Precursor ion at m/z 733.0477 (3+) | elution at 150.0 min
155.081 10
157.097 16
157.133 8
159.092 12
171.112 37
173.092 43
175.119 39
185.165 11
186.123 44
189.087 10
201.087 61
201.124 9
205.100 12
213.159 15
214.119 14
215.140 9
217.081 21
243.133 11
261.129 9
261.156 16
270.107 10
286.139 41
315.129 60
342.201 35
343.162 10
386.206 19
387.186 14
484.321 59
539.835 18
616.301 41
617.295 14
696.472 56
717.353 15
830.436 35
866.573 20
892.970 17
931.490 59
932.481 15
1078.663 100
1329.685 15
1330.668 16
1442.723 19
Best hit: AENVELVIFNHTLTPSQER
How sure: good
Mods: none
Elemental formula: C96H153N27O32
Intensity explained: 40%
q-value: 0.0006
Protein match: GTPase HflX (hflX, Q9HUM1)
Location: 73-91
Precursor neutral mass: 2196.121 Da
Residues whose order the peaks leave open: A1-E2, V4-H11, P15-E18
Annotated peaks: a2 173.092 | y1 175.119 | b2 201.087 | int TPS 286.139 | b3 315.129 | int VEL 342.201 | int ENV 343.162 | y5 616.301 | y6 717.353 | y7 830.436 | y8 931.490

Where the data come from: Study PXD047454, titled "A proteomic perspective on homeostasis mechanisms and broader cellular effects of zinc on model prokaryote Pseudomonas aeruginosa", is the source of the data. The sample originates from Pseudomonas aeruginosa PAO1. Experimental condition: material: cells; medium: M9 minimal medium; time: 16 h (mid-log phase). Digestion enzyme: trypsin. The peptides were measured on Q Exactive.